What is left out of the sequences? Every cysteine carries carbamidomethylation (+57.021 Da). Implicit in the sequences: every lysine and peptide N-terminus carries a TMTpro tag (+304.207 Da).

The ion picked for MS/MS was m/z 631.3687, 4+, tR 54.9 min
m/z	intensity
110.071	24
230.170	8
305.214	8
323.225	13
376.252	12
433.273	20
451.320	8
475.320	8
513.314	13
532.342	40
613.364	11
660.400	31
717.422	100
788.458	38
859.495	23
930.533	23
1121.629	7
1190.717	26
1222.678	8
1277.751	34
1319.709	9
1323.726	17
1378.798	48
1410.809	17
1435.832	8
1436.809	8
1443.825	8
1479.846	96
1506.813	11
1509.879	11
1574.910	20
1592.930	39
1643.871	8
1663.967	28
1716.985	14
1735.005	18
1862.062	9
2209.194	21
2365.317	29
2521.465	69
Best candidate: AGVQGAAAITTSGSTKPLGAR, 99%
PTMs: only the fixed ones; Calculated mass: 2521.4473 Da; Intensity explained: 67%; Bonds covered: 13 of 20; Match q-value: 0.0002; Taxon: Rattus norvegicus; Neutral mass: 2521.446 Da; Stretches of unproven order: G13-K16, P17-R21
Fragment assignments: whole tag 305.214 | b(1) 376.252 | b(2) 433.273 | y(5) 513.314 | b(3) 532.342 | b(4) 660.400 | b(5) 717.422 | b(6) 788.458 | b(7) 859.495 | b(8) 930.533 | y(9) 1190.717 | y(10) 1277.751 | y(11) 1378.798 | y(12) 1479.846 | y(13)-H2O 1574.910 | y(13) 1592.930 | y(14) 1663.967 | y(15)-H2O 1716.985 | y(15) 1735.005

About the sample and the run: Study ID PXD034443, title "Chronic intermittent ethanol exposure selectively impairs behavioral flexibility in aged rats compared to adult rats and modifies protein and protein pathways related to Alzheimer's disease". The sample comes from Rattus norvegicus. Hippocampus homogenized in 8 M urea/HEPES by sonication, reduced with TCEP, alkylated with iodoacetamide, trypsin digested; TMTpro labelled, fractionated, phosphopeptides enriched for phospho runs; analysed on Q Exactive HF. Sample details: material: hippocampus; time: young adult (8 weeks old at start); tmt mix: ethanol gavage and water gavage rats; fraction: 12. Digestion: trypsin. MS/MS acquired on Q Exactive HF.